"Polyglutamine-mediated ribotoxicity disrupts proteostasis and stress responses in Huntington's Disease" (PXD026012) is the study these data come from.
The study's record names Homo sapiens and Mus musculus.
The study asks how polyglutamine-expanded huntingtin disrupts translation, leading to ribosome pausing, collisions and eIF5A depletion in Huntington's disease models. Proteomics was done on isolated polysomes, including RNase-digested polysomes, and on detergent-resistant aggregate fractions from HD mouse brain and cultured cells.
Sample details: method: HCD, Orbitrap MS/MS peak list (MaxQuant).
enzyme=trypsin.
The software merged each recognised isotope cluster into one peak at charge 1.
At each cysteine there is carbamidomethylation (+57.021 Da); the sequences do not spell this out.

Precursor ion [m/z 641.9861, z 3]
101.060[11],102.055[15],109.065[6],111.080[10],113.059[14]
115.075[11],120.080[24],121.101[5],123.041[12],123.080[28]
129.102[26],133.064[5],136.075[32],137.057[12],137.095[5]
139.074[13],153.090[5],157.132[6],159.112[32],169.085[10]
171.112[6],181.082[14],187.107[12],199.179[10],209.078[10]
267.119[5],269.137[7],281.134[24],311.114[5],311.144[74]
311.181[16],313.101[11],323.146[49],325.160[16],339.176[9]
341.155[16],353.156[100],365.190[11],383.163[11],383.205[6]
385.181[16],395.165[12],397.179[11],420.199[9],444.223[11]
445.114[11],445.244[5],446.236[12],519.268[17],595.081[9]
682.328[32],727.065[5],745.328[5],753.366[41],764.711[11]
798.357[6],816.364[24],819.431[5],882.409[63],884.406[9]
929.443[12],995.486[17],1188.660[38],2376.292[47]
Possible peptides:
* LSEEASQALIEAYVNMR (prob. 99%)
Modifications: none
Molecular formula: C82H134N22O29S
Calculated mass: 1922.9408 Da
Bonds covered: 8 of 16
Source protein: DNA replication licensing factor MCM4 (Mcm4, P49717)
Position in protein: 701-717
Taxon: Mus musculus
Stretches of unproven order: L1-Q7, N15-R17
Annotation:
* 882.409 = y7
* 753.366 = y6
* 136.075 = immonium Y
* 682.328 = y5
* 816.364 = b8
* 995.486 = y8
* 519.268 = y4
* 102.055 = immonium E
* 929.443 = b9
* 420.199 = y3
* 798.357 = b8-H2O
* 745.328 = b7